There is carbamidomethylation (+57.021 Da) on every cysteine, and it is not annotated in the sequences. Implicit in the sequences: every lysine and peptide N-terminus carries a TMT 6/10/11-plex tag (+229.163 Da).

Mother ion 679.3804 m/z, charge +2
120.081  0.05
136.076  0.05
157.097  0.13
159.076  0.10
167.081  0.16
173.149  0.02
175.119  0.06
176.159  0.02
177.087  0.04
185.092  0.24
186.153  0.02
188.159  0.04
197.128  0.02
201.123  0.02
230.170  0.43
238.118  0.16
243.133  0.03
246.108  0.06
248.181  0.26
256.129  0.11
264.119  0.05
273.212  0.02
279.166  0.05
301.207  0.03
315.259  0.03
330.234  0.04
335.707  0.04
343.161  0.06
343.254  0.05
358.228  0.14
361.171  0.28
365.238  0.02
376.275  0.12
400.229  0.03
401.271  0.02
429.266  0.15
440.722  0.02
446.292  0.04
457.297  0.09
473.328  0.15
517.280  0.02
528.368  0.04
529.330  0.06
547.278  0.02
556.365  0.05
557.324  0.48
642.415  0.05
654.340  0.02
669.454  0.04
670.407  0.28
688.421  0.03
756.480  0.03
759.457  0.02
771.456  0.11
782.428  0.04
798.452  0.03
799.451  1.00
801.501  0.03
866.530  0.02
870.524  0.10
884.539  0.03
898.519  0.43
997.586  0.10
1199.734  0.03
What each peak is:
m/z 177.087: y2 +AS
m/z 264.119: y3 +S
m/z 361.171: y4 +P
m/z 358.228: b1 +Q
m/z 429.266: b2 +A
m/z 557.324: b3 +Q
m/z 670.407: b4 +I
m/z 799.451: b5 +E
m/z 898.519: b6 +V
m/z 997.586: b7 +V
m/z 159.076: y2-H2O
m/z 246.108: y3-H2O
m/z 343.161: y4-H2O
m/z 782.428: b5-NH3
m/z 330.234: a1
m/z 401.271: a2
m/z 529.330: a3
m/z 642.415: a4
m/z 771.456: a5
m/z 870.524: a6
m/z 157.097: internal PS-CO
m/z 167.081: internal PS-H2O
m/z 185.092: internal PS
m/z 197.128: internal VP
m/z 238.118: internal PSA-H2O
m/z 243.133: internal IE
m/z 256.129: internal PSA
m/z 230.170: cleaved tag
Best match: QAQIEVVPSAS
How sure: high, 99%
Close rivals: -
PTMs: only the fixed ones
Formula: C56[13C]4H101N14[15N]O20
Precursor error: +0.8 ppm
Matched intensity: 75%
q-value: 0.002
From protein: Large ribosomal subunit protein uL11 (RPL12, P30050)
Residues: 68-78
Taxon: Homo sapiens

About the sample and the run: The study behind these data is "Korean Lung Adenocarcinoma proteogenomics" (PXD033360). Biological source: Homo sapiens. Conditions of this sample: material: lung tissue; clinical group: never-smoker lung adenocarcinoma without EGFR or ALK alteration; extract: tryptic peptides, high-pH reversed-phase fraction, global proteome; fraction: 1. The digestion used trypsin. For these measurements the instrument was Q Exactive and fragmentation was done by HCD.